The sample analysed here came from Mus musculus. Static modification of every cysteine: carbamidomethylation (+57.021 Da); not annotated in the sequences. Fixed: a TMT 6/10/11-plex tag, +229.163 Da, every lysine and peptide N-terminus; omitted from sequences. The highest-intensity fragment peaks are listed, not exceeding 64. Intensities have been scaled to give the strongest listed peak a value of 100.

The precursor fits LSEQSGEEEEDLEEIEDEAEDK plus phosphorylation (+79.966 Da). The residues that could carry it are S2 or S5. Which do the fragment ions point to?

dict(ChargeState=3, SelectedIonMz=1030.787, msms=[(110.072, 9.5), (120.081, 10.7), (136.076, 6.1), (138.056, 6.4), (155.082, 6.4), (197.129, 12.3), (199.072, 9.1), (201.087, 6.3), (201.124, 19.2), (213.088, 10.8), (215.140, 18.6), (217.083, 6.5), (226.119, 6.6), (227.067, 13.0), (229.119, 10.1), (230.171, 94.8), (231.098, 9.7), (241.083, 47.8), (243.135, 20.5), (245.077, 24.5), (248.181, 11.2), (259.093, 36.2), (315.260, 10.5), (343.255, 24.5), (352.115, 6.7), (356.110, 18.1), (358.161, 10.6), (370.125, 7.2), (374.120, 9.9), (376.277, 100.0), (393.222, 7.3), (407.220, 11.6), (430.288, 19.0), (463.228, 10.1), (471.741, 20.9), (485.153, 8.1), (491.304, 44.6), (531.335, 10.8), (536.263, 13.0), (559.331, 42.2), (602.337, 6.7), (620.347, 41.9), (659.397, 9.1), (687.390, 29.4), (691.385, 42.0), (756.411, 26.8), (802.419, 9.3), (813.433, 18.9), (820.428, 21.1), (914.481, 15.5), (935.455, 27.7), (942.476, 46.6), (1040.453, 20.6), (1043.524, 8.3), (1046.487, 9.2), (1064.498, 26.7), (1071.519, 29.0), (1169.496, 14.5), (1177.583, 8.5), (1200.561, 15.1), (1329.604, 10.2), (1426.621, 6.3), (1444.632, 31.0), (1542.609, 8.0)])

The modification must be on S5, not on S2, to fit b2 at 430.288, b3 at 559.331 and b4 at 687.390. Modified at S5: LSEQS[+79.9663]GEEEEDLEEIEDEAEDK.

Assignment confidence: high, 99%
Assigned peaks:
m/z 376.277: y1
m/z 491.304: y2
m/z 620.347: y3
m/z 691.385: y4
m/z 820.428: y5
m/z 935.455: y6
m/z 1064.498: y7
m/z 1177.583: y8
m/z 343.255: b1
m/z 430.288: b2
m/z 559.331: b3
m/z 687.390: b4
m/z 1040.453: b7
m/z 1169.496: b8
m/z 1542.609: b11
m/z 602.337: y3-H2O
m/z 802.419: y5-H2O
m/z 1046.487: y7-H2O
m/z 756.411: b5-H3PO4
m/z 813.433: b6-H3PO4
m/z 942.476: b7-H3PO4
m/z 1071.519: b8-H3PO4
m/z 1200.561: b9-H3PO4
m/z 1329.604: b10-H3PO4
m/z 1444.632: b11-H3PO4
m/z 315.260: a1
m/z 531.335: a3
m/z 659.397: a4
m/z 199.072: internal-SE-H2O
m/z 201.087: internal-EA
m/z 201.124: internal-DL-CO
m/z 215.140: internal-LE-CO
m/z 217.083: internal-SE
m/z 227.067: internal-ED-H2O
m/z 229.119: internal-DL
m/z 231.098: internal-EE-CO
m/z 241.083: internal-EE-H2O
m/z 243.135: internal-LE
m/z 245.077: internal-ED
m/z 259.093: internal-EE
m/z 356.110: internal-EED-H2O
m/z 358.161: internal-EDL
m/z 374.120: internal-EED
m/z 230.171: whole tag